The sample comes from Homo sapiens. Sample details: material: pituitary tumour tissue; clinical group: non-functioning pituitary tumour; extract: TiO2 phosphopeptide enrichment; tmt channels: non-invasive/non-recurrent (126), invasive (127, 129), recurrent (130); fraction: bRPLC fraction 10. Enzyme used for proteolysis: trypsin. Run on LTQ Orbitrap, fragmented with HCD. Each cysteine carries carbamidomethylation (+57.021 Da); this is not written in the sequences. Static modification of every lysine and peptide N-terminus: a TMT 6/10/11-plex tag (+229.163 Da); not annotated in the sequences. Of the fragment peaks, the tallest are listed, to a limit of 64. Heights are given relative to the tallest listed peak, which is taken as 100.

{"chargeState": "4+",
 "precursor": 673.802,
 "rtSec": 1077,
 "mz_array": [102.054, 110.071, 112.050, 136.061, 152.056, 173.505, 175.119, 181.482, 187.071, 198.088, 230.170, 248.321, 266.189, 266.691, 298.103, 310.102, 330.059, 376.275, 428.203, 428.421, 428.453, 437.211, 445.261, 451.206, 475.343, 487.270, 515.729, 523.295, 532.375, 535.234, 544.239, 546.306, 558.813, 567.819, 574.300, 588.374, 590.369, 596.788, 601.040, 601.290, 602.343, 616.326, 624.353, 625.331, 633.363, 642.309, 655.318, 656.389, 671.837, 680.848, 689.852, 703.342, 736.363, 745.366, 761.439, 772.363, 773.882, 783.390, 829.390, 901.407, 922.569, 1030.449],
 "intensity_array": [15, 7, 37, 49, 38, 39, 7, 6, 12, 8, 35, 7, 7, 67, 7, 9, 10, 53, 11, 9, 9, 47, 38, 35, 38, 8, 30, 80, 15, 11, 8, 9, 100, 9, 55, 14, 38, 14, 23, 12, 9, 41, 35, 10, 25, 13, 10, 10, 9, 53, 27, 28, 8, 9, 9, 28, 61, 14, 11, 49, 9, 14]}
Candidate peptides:
- SQEESEEGEEDATS(ph)EVDKR	55%
- SQEESEEGEEDAT(ph)SEVDKR	25%
- SQEES(ph)EEGEEDATSEVDKR	15%
Peak identities under the best match:
- 558.813: y8-H3PO4 2+
- 523.295: y7-H3PO4 2+
- 266.691: y2 2+
- 773.882: y12-H3PO4 2+
- 574.300: b3
- 680.848: y10-H3PO4 2+
- 901.407: b6-H2O
- 616.326: y9-H3PO4 2+
- 445.261: b2
- 230.170: intact tag
- 703.342: b4
- 772.363: b5-H2O
- 532.375: y2
- 102.054: imm. E
- 1030.449: b7-H2O
- 187.071: internal EG
- 546.306: a3
- 745.366: y11-H3PO4 2+
- 175.119: y1